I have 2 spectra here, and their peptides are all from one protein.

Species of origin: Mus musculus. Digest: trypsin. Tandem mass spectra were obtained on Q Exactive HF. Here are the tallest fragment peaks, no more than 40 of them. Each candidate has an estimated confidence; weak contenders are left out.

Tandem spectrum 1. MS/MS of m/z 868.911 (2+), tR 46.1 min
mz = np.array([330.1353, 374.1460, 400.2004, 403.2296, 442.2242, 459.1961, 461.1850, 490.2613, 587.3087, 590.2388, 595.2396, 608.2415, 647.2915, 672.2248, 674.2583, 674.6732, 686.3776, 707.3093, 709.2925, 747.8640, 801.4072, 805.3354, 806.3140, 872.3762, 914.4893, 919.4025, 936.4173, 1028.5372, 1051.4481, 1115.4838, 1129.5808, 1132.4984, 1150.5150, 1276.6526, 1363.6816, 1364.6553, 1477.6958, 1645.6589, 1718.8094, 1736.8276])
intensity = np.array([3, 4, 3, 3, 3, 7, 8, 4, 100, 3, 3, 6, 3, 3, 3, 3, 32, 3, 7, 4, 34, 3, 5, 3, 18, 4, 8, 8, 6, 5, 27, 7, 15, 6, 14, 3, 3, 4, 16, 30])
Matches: {"GGQMSFTNLDVPSLDR": 0.99}
Annotated peaks: 374.1460 b(4), 403.2296 y(3), 461.1850 b(5), 490.2613 y(4), 587.3087 y(5), 590.2388 b(6)-H2O, 608.2415 b(6), 686.3776 y(6), 709.2925 b(7), 747.8640 y(13)^2, 801.4072 y(7), 805.3354 b(8)-H2O, 806.3140 b(8)-NH3, 914.4893 y(8), 919.4025 b(9)-NH3, 936.4173 b(9), 1028.5372 y(9), 1051.4481 b(10), 1129.5808 y(10), 1132.4984 b(11)-H2O, 1150.5150 b(11), 1276.6526 y(11), 1363.6816 y(12), 1477.6958 y(13)-NH3, 1736.8276 precursor

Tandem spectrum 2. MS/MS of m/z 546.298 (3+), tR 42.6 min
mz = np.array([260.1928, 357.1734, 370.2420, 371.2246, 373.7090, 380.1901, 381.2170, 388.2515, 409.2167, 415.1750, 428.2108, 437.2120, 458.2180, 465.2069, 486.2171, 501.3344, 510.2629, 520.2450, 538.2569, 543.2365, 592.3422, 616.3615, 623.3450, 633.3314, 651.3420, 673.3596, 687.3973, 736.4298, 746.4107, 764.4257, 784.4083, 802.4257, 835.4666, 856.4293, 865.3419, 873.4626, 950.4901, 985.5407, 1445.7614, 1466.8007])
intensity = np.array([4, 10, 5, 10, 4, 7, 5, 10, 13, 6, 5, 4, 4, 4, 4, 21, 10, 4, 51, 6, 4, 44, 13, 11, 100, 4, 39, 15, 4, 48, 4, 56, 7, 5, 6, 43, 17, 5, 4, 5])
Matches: {"TAVHELLADADIQLK": 0.99}
Annotated peaks: 260.1928 y(2), 357.1734 int DIQ, 370.2420 y(3)-H2O, 371.2246 y(3)-NH3, 373.7090 b(7)-H2O^2, 380.1901 int HEL, 388.2515 y(3), 409.2167 b(4), 428.2108 int ADIQ, 437.2120 int AVHE, 501.3344 y(4), 510.2629 a(5), 520.2450 b(5)-H2O, 538.2569 b(5), 616.3615 y(5), 623.3450 a(6), 633.3314 b(6)-H2O, 651.3420 b(6), 687.3973 y(6), 736.4298 a(7), 746.4107 b(7)-H2O, 764.4257 b(7), 784.4083 y(7)-H2O, 802.4257 y(7), 835.4666 b(8), 856.4293 y(8)-NH3, 873.4626 y(8), 950.4901 b(9)

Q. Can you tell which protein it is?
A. Laminin subunit alpha-3 (Lama3, Q61789).